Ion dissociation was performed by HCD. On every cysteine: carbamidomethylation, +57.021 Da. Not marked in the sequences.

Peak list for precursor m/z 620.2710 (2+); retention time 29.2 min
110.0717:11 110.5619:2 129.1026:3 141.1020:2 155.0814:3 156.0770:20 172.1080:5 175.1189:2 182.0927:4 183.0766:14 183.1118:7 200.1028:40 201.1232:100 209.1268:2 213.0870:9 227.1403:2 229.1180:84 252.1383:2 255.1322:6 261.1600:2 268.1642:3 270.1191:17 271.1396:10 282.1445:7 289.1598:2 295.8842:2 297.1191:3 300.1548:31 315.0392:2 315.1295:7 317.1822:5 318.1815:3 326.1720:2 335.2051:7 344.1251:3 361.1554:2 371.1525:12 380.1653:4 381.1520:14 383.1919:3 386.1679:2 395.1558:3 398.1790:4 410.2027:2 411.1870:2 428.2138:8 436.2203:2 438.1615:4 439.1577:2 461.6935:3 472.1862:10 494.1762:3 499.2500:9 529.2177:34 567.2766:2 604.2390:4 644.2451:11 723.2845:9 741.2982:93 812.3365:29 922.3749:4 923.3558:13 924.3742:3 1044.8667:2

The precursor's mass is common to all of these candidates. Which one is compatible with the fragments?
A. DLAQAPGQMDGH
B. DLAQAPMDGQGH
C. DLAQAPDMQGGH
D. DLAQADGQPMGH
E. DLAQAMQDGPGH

Answer: C (DLAQAPDMQGGH).

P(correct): 0.90
What each peak is: 110.0717 -> imm(H); 156.0770 -> y1; 172.1080 -> int. AQ-CO; 200.1028 -> int. AQ; 201.1232 -> a2; 213.0870 -> int. PD; 229.1180 -> b2; 270.1191 -> y3; 271.1396 -> int. AQA; 282.1445 -> b3-H2O; 300.1548 -> b3; 344.1251 -> int. PDM; 371.1525 -> y7++; 380.1653 -> y4-H2O; 381.1520 -> y4-NH3; 398.1790 -> y4; 410.2027 -> b4-H2O; 411.1870 -> b4-NH3; 428.2138 -> b4; 461.6935 -> y9-H2O++; 472.1862 -> int. PDMQ; 499.2500 -> b5; 529.2177 -> y5; 644.2451 -> y6; 723.2845 -> y7-H2O; 741.2982 -> y7; 812.3365 -> y8; 922.3749 -> y9-H2O